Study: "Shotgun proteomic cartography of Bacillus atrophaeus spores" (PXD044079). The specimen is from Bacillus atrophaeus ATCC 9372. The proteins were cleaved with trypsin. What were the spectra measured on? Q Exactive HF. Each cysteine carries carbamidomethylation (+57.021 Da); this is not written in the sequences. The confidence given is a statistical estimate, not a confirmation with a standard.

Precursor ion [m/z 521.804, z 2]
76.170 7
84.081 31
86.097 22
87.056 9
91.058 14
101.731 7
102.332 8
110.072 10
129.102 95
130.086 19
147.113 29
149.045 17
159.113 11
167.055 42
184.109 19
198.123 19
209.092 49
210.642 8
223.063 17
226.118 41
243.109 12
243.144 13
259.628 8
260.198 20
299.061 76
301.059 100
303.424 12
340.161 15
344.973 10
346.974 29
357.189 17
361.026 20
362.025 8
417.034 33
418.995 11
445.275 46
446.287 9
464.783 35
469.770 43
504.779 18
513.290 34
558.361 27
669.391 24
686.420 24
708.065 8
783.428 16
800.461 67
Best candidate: NKNQIGQLK
Est. probability: 99%
Alternatives: none
Bonds covered: 7 of 8
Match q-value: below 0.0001
Species: Bacillus atrophaeus
Observed mass: 1041.593 Da
Residues the ladder does not order: G6-Q7
Identified fragments: imm. K-NH3 at 84.081 | imm. L/I at 86.097 | a1 at 87.056 | y1-H2O at 129.102 | y1-NH3 at 130.086 | y1 at 147.113 | b2-NH3 at 226.118 | b2 at 243.144 | y2 at 260.198 | b3-NH3 at 340.161 | b3 at 357.189 | y4 at 445.275 | y8^2 at 464.783 | precursor-NH3^2 at 513.290 | y5 at 558.361 | y6-NH3 at 669.391 | y6 at 686.420 | y7-NH3 at 783.428 | y7 at 800.461